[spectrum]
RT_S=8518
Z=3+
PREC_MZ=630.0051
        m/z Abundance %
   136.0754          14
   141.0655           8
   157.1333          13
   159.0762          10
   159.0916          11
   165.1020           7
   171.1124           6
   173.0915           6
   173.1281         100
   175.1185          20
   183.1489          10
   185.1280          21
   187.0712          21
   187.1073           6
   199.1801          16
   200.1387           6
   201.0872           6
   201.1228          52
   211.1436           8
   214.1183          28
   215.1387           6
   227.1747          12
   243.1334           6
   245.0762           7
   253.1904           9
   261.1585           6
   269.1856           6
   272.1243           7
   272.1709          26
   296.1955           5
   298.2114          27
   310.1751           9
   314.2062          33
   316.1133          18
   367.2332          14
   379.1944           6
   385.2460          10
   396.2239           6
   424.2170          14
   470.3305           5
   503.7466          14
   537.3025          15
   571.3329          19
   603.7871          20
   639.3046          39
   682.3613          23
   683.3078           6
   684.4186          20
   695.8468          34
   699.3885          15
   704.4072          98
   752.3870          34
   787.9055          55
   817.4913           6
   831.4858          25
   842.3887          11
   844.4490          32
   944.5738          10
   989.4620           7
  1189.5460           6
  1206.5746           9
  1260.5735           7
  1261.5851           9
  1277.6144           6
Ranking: {"SLLALIAAEFC(+57.02)PSSRPR": "90%"}
Precursor mass error: -5.4 ppm
Explained intensity: 61%
Bonds covered: 10 of 16
Fragment assignments: 157.1333 -> internal LA-CO; 173.0915 -> internal AE-CO; 173.1281 -> a2+; 175.1185 -> y1+; 185.1280 -> internal LA; 199.1801 -> internal LL-CO; 201.0872 -> internal AE; 201.1228 -> b2+; 227.1747 -> internal LL; 272.1243 -> internal AAE; 272.1709 -> y2+; 296.1955 -> b3-H2O+; 298.2114 -> internal LLA; 314.2062 -> b3+; 367.2332 -> b4-H2O+; 385.2460 -> b4+; 503.7466 -> y8++; 603.7871 -> y10++; 639.3046 -> y11++; 682.3613 -> y6-NH3+; 695.8468 -> y12++; 699.3885 -> y6+; 752.3870 -> y13++; 787.9055 -> y14++; 842.3887 -> y7-NH3+; 844.4490 -> y15++; 989.4620 -> y8-NH3+; 1189.5460 -> y10-NH3+; 1206.5746 -> y10+; 1260.5735 -> y11-NH3+; 1261.5851 -> y11-NH3+ 13C

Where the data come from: Sampled organism(s): Dicentrarchus labrax. Sample details: material: liver; time: 85 days of feeding. Cleavage enzyme: trypsin. Source instrument: Q Exactive.